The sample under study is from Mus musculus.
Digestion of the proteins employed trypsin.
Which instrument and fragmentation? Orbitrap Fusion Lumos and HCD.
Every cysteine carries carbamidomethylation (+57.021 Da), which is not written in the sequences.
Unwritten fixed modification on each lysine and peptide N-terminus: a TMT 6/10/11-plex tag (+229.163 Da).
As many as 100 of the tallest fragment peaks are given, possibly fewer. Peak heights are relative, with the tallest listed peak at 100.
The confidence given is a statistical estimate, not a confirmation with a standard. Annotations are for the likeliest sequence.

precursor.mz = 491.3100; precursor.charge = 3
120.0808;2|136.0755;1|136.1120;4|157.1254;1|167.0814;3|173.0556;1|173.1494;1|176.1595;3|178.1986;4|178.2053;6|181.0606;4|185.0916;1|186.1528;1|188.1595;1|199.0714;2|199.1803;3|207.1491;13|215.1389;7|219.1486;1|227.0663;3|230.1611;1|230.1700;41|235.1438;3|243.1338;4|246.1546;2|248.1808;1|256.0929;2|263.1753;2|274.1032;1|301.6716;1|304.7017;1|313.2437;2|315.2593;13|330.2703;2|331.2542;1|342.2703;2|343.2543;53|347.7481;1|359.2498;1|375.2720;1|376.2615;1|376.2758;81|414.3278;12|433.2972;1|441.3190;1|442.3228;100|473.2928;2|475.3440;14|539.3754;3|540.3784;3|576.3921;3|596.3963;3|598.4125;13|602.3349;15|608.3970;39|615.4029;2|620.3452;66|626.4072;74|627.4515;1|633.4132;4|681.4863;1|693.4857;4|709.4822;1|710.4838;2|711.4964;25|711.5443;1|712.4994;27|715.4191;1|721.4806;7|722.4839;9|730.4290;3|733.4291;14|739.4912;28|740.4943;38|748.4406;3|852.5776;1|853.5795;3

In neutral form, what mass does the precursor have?
1470.908 Da [(m/z − 1.00728) × 3].

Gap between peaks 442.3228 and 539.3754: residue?
The two peaks differ by 97.0526; this matches proline (P), residue mass 97.0528.

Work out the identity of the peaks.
[(376.2758, "y(1)"), (246.1546, "y(2)²⁺"), (620.3452, "y(3)"), (733.4291, "y(4)"), (343.2543, "b(1)"), (442.3228, "b(2)"), (539.3754, "b(3)"), (626.4072, "b(4)"), (739.4912, "b(5)"), (852.5776, "b(6)"), (359.2498, "y(1)-NH3"), (473.2928, "y(2)-H2O"), (602.3349, "y(3)-H2O"), (301.6716, "y(3)-H2O²⁺"), (715.4191, "y(4)-H2O"), (608.3970, "b(4)-H2O"), (721.4806, "b(5)-H2O"), (315.2593, "a(1)"), (414.3278, "a(2)"), (598.4125, "a(4)"), (711.4964, "a(5)"), (167.0814, "int PS-H2O"), (185.0916, "int PS"), (215.1389, "int LE-CO"), (243.1338, "int LE"), (230.1700, "intact tag")]

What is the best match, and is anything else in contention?
1. LVPSLLEDK [99%]

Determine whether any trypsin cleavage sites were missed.
Zero.

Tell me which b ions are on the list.
b1, b2, b3, b4, b5 and b6.

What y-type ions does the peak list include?
y1, y2, y3 and y4.

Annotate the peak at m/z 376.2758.
Assignment for m/z 376.2758: y(1), i.e. the last residue (K), charge 1+.